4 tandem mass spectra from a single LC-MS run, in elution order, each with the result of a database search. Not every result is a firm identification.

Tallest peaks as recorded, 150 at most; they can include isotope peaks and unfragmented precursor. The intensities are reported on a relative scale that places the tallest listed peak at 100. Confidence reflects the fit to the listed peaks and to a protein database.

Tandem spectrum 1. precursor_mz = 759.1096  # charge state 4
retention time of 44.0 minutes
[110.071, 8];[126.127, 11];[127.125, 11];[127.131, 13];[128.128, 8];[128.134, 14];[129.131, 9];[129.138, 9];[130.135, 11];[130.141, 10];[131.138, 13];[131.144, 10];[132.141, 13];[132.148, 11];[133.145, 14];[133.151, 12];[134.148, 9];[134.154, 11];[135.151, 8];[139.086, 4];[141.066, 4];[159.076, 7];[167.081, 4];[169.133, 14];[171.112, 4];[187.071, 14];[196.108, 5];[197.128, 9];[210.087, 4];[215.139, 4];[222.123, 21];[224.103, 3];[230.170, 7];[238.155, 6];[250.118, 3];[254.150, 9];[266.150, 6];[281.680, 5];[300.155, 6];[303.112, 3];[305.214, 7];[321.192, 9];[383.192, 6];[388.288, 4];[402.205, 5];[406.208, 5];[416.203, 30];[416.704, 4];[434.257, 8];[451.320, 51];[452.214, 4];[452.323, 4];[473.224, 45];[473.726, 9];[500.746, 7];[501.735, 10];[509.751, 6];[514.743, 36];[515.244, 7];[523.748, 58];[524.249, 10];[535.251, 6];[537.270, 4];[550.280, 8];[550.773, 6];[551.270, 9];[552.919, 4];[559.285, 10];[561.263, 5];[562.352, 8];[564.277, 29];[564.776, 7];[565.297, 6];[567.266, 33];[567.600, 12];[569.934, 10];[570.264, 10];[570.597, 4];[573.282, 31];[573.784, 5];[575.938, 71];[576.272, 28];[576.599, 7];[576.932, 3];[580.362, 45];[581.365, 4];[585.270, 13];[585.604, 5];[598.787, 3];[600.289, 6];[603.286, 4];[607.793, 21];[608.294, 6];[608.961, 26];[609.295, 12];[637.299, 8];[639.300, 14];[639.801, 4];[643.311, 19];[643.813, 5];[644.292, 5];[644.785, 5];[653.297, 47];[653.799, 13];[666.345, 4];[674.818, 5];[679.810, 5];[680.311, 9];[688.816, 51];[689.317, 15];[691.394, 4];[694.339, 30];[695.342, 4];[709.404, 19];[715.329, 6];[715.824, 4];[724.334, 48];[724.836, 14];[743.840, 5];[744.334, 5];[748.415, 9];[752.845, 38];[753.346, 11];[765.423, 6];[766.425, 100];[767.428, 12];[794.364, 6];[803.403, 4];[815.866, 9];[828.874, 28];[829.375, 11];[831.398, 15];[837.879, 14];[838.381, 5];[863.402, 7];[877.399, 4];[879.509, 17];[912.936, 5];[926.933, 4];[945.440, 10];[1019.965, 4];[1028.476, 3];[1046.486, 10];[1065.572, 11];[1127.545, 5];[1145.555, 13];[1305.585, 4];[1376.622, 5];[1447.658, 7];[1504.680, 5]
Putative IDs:
  [TMTpro]-EMEHNTVC[Carbamidomethyl]AAGTS[Phospho]PVGEIGEEK[TMTpro] (prob. 60%)
  [TMTpro]-EMEHNTVC[Carbamidomethyl]AAGT[Phospho]SPVGEIGEEK[TMTpro] (prob. 35%)
Too few site-determining ions to place the modification firmly.
Source protein: Protein SON (SON, P18583); Location: 1544-1565; Observed mass: 3032.409 Da
Fragment ions for the leading candidate:
| m/z | ion |
|---|---|
| 766.43 | y4 |
| 523.75 | b6 2+ |
| 451.32 | y1 |
| 688.82 | b9 2+ |
| 724.33 | b10 2+ |
| 653.30 | b8 2+ |
| 580.36 | y2 |
| 473.22 | b5 2+ |
| 752.85 | b11 2+ |
| 514.74 | b6-H2O 2+ |
| 573.28 | b7 2+ |
| 694.34 | b3 |
| 416.20 | b4 2+ |
| 564.28 | b7-H2O 2+ |
| 709.40 | y3 |
| 879.51 | y5 |
| 831.40 | b4 |
| 689.32 | b9 2+ isotope |
| 169.13 | internal-PV-CO |
| 133.15 | reporter |
| 837.88 | b13-H3PO4 2+ |
| 724.84 | b10 2+ isotope |
| 128.13 | reporter |
| 187.07 | internal-GE |
| 1145.56 | b7 |
| 127.13 | reporter |
| 653.80 | b8 2+ isotope |
| 132.14 | reporter |
| 131.14 | reporter |
| 133.15 | reporter |
| 767.43 | y4 isotope |
| 126.13 | reporter |
| 130.14 | reporter |
| 134.15 | reporter |
| 132.15 | reporter |
| 127.13 | reporter |
| 1065.57 | y7 |
| 753.35 | b11 2+ isotope |
| 524.25 | b6 2+ isotope |
| 131.14 | reporter |
| 1046.49 | b6 |
| 130.14 | reporter |
| 945.44 | b5 |
| 134.15 | reporter |
| 197.13 | internal-PV |
| 129.14 | reporter |
| 129.13 | reporter |
| 473.73 | b5 2+ isotope |
| 748.42 | y4-H2O |
| 254.15 | internal-PVG |
| 562.35 | y2-H2O |
| 135.15 | reporter |
| 128.13 | reporter |
| 434.26 | b1 |
| 110.07 | imm(H) |
| 305.21 | tag ion |
| 515.24 | b6-H2O 2+ isotope |
| 564.78 | b7-H2O 2+ isotope |
| 1447.66 | b10 |
| 159.08 | internal-GT |
| 383.19 | internal-PVGE |
| 565.30 | b2 |
| 300.16 | internal-GEI |
| 794.36 | b12-H2O 2+ |
| 715.33 | b10-H2O 2+ |
| 573.78 | b7 2+ isotope |
| 1376.62 | b9 |
| 644.79 | b8-NH3 2+ |
| 644.29 | b8-H2O 2+ |
| 838.38 | b13-H3PO4 2+ isotope |
| 1127.55 | b7-H2O |
| 679.81 | b9-H2O 2+ |
| 1504.68 | b11 |
| 281.68 | y2-H2O 2+ |
| 743.84 | b11-H2O 2+ |
| 141.07 | internal-GT-H2O |
| 416.70 | b4 2+ isotope |
| 1305.59 | b8 |
| 691.39 | y3-H2O |
| 715.82 | b10-H2O 2+ isotope |
| 803.40 | a4 |
| 581.37 | y2 isotope |
| 171.11 | internal-IG |
| 452.32 | y1 isotope |
| 666.35 | a3 |
| 695.34 | b3 isotope |
| 303.11 | internal-C[Carbamidomethyl]AA |
| 1028.48 | b6-H2O |

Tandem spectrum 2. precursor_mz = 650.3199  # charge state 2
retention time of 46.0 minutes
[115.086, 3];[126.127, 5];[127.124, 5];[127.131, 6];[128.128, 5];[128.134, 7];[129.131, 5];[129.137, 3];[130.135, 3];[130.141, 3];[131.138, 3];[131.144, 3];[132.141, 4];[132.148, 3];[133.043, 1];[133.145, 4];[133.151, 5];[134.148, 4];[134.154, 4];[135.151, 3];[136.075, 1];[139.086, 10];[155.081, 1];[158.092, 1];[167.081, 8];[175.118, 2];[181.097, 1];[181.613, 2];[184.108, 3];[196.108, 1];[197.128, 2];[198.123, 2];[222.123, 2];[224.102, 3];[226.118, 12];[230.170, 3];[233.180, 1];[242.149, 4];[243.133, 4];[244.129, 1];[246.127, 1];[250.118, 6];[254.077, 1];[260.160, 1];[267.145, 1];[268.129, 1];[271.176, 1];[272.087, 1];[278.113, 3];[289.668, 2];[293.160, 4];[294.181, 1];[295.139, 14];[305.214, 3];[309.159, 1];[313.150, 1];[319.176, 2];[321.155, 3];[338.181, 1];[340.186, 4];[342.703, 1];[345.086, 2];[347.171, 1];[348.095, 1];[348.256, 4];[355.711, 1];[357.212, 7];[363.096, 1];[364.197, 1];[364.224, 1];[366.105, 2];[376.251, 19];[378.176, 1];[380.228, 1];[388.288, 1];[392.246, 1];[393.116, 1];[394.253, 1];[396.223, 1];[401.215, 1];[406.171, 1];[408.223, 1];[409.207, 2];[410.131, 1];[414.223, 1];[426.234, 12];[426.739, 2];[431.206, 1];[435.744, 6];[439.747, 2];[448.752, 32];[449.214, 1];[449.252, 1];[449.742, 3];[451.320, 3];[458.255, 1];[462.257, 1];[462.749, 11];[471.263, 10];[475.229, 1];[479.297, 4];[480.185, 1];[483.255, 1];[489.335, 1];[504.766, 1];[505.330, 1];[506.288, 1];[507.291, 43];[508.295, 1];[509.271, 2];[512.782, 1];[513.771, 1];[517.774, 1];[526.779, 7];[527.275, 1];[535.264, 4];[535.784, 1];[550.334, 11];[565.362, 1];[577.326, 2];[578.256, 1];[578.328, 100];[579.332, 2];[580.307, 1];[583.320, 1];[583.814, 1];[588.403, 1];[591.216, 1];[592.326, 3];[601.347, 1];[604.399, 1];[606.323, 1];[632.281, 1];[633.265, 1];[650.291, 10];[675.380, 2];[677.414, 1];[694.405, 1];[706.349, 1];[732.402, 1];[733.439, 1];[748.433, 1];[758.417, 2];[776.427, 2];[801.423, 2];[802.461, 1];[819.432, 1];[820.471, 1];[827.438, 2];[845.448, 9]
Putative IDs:
  [TMTpro]-AMAPTS[Phospho]PQI (prob. 99%)
Precursor mass error: -1.1 ppm; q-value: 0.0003; Source protein: Large ribosomal subunit protein bL9m (MRPL9, Q9BYD2); Location: 259-267; Observed mass: 1298.625 Da
Fragment ions:
| m/z | ion |
|---|---|
| 578.33 | b3 |
| 507.29 | b2 |
| 376.25 | b1 |
| 426.23 | y4-H3PO4 |
| 226.12 | internal-PQ |
| 550.33 | a3 |
| 845.45 | b6-H3PO4 |
| 128.13 | reporter |
| 357.21 | y3 |
| 127.13 | reporter |
| 129.13 | reporter |
| 128.13 | reporter |
| 126.13 | reporter |
| 133.15 | reporter |
| 127.12 | reporter |
| 133.15 | reporter |
| 340.19 | y3-NH3 |
| 132.14 | reporter |
| 134.15 | reporter |
| 243.13 | y2-NH3 |
| 242.15 | y2-H2O |
| 479.30 | a2 |
| 348.26 | a1 |
| 134.15 | reporter |
| 130.14 | reporter |
| 132.15 | reporter |
| 131.14 | reporter |
| 129.14 | reporter |
| 135.15 | reporter |
| 130.14 | reporter |
| 131.14 | reporter |
| 305.21 | tag ion |
| 758.42 | b5-H2O |
| 198.12 | internal-PQ-CO |
| 675.38 | b4 |
| 776.43 | b5 |
| 366.11 | internal-PTS[Phospho] |
| 579.33 | b3 isotope |
| 260.16 | y2 |
| 748.43 | a5 |
| 348.10 | internal-PTS[Phospho]-H2O |
| 393.12 | internal-S[Phospho]PQ |
| 591.22 | internal-PTS[Phospho]PQ |
| 508.30 | b2 isotope |

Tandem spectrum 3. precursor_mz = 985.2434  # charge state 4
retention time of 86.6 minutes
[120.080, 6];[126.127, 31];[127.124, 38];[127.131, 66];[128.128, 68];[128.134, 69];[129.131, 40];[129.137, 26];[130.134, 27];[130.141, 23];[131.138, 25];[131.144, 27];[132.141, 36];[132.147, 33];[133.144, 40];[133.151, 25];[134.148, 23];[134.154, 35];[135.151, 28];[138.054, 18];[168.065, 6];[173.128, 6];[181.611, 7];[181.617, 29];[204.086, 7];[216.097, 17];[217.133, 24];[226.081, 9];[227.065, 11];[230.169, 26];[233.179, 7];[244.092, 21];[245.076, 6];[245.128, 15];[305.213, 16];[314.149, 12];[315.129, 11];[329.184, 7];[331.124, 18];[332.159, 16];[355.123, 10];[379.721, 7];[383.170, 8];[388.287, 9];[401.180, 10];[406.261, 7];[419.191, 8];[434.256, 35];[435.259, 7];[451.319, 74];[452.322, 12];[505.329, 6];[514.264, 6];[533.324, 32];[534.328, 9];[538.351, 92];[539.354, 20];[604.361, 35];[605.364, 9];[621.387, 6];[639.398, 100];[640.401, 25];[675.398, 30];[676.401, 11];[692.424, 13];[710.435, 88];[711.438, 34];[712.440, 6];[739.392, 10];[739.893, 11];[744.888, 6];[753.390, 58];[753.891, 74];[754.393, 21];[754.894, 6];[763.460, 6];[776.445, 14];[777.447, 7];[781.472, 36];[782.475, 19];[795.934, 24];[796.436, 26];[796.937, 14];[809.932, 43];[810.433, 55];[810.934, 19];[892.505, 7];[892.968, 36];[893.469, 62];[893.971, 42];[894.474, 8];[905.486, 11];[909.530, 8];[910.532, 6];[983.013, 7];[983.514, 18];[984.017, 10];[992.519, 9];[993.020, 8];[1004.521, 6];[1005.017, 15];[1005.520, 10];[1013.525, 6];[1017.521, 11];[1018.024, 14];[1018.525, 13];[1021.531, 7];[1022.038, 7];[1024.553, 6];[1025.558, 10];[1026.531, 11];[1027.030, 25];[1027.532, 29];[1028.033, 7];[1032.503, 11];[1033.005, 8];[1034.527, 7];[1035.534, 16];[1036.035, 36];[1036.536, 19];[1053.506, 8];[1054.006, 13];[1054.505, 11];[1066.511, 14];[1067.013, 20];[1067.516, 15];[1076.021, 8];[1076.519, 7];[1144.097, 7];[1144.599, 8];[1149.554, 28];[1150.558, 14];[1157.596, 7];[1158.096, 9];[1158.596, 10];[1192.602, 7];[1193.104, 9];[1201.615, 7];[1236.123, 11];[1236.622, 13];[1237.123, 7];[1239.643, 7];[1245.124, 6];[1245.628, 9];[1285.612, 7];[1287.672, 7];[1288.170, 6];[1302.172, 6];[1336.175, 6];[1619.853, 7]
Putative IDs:
  [TMTpro]-EVAATEEDVTRLPS[Phospho]PTSPFSSLSQDQAATSK[TMTpro] (prob. 95%)
Precursor mass error: -1.2 ppm; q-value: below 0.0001; Source protein: LIM domain only protein 7 (LMO7, Q8WWI1); Location: 975-1005; Observed mass: 3936.944 Da
Fragment ions:
| m/z | ion |
|---|---|
| 639.40 | y3 |
| 538.35 | y2 |
| 710.44 | y4 |
| 451.32 | y1 |
| 753.89 | b11 2+ isotope |
| 128.13 | reporter |
| 128.13 | reporter |
| 127.13 | reporter |
| 893.47 | b14-H3PO4 2+ isotope |
| 753.39 | b11 2+ |
| 810.43 | b12 2+ isotope |
| 809.93 | b12 2+ |
| 893.97 | b14-H3PO4 2+ 2nd isotope |
| 133.14 | reporter |
| 129.13 | reporter |
| 127.12 | reporter |
| 132.14 | reporter |
| 1036.04 | b17-H3PO4 2+ isotope |
| 781.47 | y5 |
| 892.97 | b14-H3PO4 2+ |
| 134.15 | reporter |
| 434.26 | b1 |
| 604.36 | b3 |
| 711.44 | y4 isotope |
| 132.15 | reporter |
| 533.32 | b2 |
| 126.13 | reporter |
| 675.40 | b4 |
| 135.15 | reporter |
| 1149.55 | b8 |
| 130.13 | reporter |
| 131.14 | reporter |
| 129.14 | reporter |
| 133.15 | reporter |
| 640.40 | y3 isotope |
| 131.14 | reporter |
| 217.13 | internal-PF-CO |
| 130.14 | reporter |
| 134.15 | reporter |
| 244.09 | internal-QD |
| 754.39 | b11 2+ 2nd isotope |
| 539.35 | y2 isotope |
| 1036.54 | b17-H3PO4 2+ 2nd isotope |
| 810.93 | b12 2+ 2nd isotope |
| 782.48 | y5 isotope |
| 331.12 | internal-SQD |
| 216.10 | internal-SQ |
| 1035.53 | b17-H3PO4 2+ |
| 305.21 | tag ion |
| 332.16 | internal-SPF |
| 245.13 | internal-PF |
| 1150.56 | b8 isotope |
| 776.45 | b5 |
| 692.42 | y4-H2O |
| 314.15 | internal-SPF-H2O |
| 452.32 | y1 isotope |
| 315.13 | internal-DQA |
| 1032.50 | b16-NH3 2+ |
| 676.40 | b4 isotope |
| 227.07 | internal-ED-H2O |
| 905.49 | b6 |
| 1158.60 | b19-H3PO4 2+ 2nd isotope |
| 534.33 | b2 isotope |
| 605.36 | b3 isotope |
| 1158.10 | b19-H3PO4 2+ isotope |
| 1033.01 | b16-NH3 2+ isotope |
| 419.19 | internal-SPFS |
| 909.53 | y6 |
| 894.47 | b14-H3PO4 2+ 3rd isotope |
| 435.26 | b1 isotope |
| 1034.53 | b7 |
| 892.51 | y6-NH3 |
| 1239.64 | y9 |
| 406.26 | a1 |
| 1157.60 | b19-H3PO4 2+ |
| 777.45 | b5 isotope |
| 505.33 | a2 |
| 120.08 | imm(F) |
| 1024.55 | y7 |
| 754.89 | b11 2+ 3rd isotope |
| 245.08 | internal-ED |
| 621.39 | y3-H2O |
| 910.53 | y6 isotope |
| 763.46 | y5-H2O |
| 712.44 | y4 2nd isotope |

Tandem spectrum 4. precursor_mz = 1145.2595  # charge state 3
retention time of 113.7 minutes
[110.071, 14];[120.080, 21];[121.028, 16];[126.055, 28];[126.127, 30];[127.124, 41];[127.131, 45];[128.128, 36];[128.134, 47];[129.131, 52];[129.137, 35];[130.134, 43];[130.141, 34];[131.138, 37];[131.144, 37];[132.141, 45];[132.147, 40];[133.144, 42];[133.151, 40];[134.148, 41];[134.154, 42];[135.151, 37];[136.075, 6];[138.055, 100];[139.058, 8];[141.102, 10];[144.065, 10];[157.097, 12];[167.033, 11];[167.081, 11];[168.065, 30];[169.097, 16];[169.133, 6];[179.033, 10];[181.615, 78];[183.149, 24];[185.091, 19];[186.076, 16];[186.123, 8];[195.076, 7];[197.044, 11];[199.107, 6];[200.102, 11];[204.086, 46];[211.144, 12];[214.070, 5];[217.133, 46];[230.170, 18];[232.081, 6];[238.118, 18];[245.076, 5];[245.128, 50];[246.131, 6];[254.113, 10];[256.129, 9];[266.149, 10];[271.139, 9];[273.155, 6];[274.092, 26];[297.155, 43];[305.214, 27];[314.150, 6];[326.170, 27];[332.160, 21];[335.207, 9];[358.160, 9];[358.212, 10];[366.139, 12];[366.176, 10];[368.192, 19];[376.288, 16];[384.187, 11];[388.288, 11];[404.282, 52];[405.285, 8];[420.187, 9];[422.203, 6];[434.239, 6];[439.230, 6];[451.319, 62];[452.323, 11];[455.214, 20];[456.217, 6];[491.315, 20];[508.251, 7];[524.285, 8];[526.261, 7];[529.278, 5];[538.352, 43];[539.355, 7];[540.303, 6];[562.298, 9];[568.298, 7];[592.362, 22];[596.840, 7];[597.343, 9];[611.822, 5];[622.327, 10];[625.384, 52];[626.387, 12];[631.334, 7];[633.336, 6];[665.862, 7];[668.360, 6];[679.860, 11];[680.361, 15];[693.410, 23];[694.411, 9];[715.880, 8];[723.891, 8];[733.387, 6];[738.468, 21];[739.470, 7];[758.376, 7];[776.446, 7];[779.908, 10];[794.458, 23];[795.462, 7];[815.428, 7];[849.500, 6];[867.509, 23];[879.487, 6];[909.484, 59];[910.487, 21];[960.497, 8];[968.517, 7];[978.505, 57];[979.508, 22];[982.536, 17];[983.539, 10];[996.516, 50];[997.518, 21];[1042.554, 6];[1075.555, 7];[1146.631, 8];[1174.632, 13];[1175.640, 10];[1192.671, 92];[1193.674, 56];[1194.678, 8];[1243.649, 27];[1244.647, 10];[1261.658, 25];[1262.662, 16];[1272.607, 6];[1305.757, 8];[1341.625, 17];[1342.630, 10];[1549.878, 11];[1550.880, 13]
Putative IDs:
  [TMTpro]-VSTTTDS[Phospho]PVSPAQAASPFIPLDELSSK[TMTpro] (prob. 85%)
  [TMTpro]-VSTTTDSPVS[Phospho]PAQAASPFIPLDELSSK[TMTpro] (prob. 15%)
Too few site-determining ions to place the modification firmly.
Precursor mass error: +0.1 ppm; Source protein: PPP2R1A-PPP2R2A-interacting phosphatase regulator 1 (PABIR1, Q96E09); Location: 261-287; Observed mass: 3432.757 Da
Fragment ions for the leading candidate:
| m/z | ion |
|---|---|
| 1192.67 | y8 |
| 451.32 | y1 |
| 909.48 | b6 |
| 978.51 | b7-H3PO4 |
| 1193.67 | y8 isotope |
| 129.13 | reporter |
| 625.38 | y3 |
| 404.28 | b1 |
| 128.13 | reporter |
| 132.14 | reporter |
| 127.13 | reporter |
| 297.16 | internal-PAQ |
| 538.35 | y2 |
| 130.13 | reporter |
| 134.15 | reporter |
| 133.14 | reporter |
| 127.12 | reporter |
| 134.15 | reporter |
| 133.15 | reporter |
| 132.15 | reporter |
| 131.14 | reporter |
| 135.15 | reporter |
| 131.14 | reporter |
| 128.13 | reporter |
| 129.14 | reporter |
| 130.14 | reporter |
| 126.13 | reporter |
| 326.17 | internal-PLD |
| 305.21 | tag ion |
| 1261.66 | b10-H3PO4 |
| 693.41 | b4 |
| 794.46 | b5 |
| 867.51 | y5 |
| 592.36 | b3 |
| 979.51 | b7-H3PO4 isotope |
| 910.49 | b6 isotope |
| 120.08 | imm(F) |
| 332.16 | internal-SPF |
| 738.47 | y4 |
| 455.21 | internal-PLDE |
| 491.32 | b2 |
| 368.19 | internal-PAQA |
| 238.12 | internal-SPA-H2O |
| 982.54 | y6 |
| 1341.63 | b10-H2O |
| 376.29 | a1 |
| 1262.66 | b10-H3PO4 isotope |
| 1550.88 | y11 isotope |
| 1174.63 | b9-H3PO4 |
| 626.39 | y3 isotope |
| 452.32 | y1 isotope |
| 1549.88 | y11 |
| 384.19 | internal-SPAQ |
| 1342.63 | b10-H2O isotope |
| 983.54 | y6 isotope |
| 358.21 | internal-PFI |
| 1175.64 | b9-H3PO4 isotope |
| 271.14 | internal-AQA |
| 694.41 | b4 isotope |
| 256.13 | internal-SPA |
| 597.34 | y8 2+ isotope |
| 358.16 | internal-LDE |
| 1194.68 | y8 2nd isotope |
| 1305.76 | y9 |
| 405.29 | b1 isotope |
| 1075.56 | b8-H3PO4 |
| 776.45 | b5-H2O |
| 596.84 | y8 2+ |
| 526.26 | internal-PAQAAS |
| 568.30 | internal-PLDEL |
| 739.47 | y4 isotope |
| 795.46 | b5 isotope |
| 539.36 | y2 isotope |
| 439.23 | internal-PAQAA |
| 1272.61 | b9 |
| 456.22 | internal-PLDE isotope |
| 849.50 | y5-H2O |
| 314.15 | internal-SPF-H2O |

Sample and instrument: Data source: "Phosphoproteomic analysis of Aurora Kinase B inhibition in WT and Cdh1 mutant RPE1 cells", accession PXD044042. Origin (species): Homo sapiens. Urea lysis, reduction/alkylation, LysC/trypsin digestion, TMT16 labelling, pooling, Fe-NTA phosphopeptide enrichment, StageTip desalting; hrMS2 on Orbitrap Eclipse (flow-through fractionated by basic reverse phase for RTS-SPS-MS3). Conditions of this sample: strain: RPE1; material: cells; tmt mix: wild type and Cdh1 mutant, barasertib and untreated. The peptides come from proteins digested with trypsin. Recorded with HCD fragmentation (instrument: Orbitrap Eclipse).